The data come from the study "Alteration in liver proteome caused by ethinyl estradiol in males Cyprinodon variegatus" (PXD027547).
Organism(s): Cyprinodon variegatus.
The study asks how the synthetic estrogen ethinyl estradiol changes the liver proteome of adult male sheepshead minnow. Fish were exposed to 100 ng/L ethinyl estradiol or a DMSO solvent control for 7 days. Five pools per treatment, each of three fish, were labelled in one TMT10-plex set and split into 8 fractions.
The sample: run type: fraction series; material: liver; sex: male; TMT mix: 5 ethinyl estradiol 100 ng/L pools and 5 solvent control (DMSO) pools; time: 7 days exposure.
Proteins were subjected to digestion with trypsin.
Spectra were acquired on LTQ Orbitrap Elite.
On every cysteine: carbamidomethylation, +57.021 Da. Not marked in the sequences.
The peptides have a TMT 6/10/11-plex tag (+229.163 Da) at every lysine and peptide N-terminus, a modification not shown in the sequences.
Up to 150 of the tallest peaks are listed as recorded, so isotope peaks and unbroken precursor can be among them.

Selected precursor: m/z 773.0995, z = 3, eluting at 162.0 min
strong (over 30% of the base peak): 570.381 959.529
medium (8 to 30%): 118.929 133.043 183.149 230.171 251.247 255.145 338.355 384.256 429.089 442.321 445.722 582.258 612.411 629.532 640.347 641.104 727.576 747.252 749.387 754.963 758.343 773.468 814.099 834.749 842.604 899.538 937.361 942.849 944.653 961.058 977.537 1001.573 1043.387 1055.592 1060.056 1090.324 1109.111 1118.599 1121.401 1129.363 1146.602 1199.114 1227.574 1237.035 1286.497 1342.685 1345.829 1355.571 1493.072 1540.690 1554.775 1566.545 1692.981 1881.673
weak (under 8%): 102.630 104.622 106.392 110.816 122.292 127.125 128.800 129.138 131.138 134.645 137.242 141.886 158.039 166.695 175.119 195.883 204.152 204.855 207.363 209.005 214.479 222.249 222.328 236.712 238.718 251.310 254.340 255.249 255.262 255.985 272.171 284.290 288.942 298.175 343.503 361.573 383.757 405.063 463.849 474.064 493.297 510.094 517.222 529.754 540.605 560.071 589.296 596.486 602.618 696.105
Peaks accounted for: 127.13 is tag reporter, 129.14 is tag reporter, 131.14 is tag reporter, 133.04 is imm C(cam), 175.12 is y1, 230.17 is intact tag, 255.15 is y2-NH3, 272.17 is y2, 298.18 is int PIS, 442.32 is b2, 570.38 is b3, 589.30 is int PISYQ, 749.39 is y6, 899.54 is b6, 959.53 is y8, 1118.60 is a8, 1146.60 is b8
Match: VLQLTDSCIVPISYQVPR
Confidence in the match: very likely, 90%
Modified residues: only the fixed ones | Error: +2.3 ppm | Bonds covered: 8 of 17 | Observed mass: 2316.277 Da